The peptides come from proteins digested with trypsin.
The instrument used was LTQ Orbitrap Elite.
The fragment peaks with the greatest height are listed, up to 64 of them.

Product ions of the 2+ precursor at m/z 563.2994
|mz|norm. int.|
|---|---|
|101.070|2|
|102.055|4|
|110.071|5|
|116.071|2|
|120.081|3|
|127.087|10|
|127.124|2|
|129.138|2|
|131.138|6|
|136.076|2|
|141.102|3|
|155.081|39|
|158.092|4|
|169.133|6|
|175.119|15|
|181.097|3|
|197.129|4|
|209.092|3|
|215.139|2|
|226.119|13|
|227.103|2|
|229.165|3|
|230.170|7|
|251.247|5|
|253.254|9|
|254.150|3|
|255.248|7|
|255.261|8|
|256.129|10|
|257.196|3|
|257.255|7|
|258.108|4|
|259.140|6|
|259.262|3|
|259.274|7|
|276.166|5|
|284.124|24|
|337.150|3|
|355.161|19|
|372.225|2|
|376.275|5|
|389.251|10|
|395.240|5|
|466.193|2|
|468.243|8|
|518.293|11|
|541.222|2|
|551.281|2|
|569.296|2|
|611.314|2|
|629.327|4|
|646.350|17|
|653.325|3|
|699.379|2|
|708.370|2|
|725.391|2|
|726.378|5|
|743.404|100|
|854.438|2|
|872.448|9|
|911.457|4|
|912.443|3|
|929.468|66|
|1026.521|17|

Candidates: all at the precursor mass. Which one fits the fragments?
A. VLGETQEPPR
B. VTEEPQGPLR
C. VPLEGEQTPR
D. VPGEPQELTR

Option D. Tally of matched b and y ions: 3 for A, 2 for B, 5 for C and 11 for D.

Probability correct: 0.99
Peak annotations:
ion	m/z
Imm-Q	101.070
Imm-E	102.055
int(PG-CO)	127.087
int(PG)	155.081
y1-NH3+	158.092
a2+	169.133
y1+	175.119
b2+	197.129
int(EP-H2O)	209.092
int(LT)	215.139
int(PQ)	226.119
int(EP)	227.103
b3+	254.150
int(QE)	258.108
y2-NH3+	259.140
y2+	276.166
int(PGE)	284.124
int(EPQ-H2O)	337.150
int(EPQ)	355.161
y3-NH3+	372.225
y3+	389.251
int(PQEL)	468.243
y4+	518.293
int(PQELT)	569.296
y5-NH3+	629.327
y5+	646.350
y6-H2O+	725.391
y6-NH3+	726.378
y6+	743.404
y7-H2O+	854.438
y7+	872.448
y8-H2O+	911.457
y8-NH3+	912.443
y8+	929.468
y9+	1026.521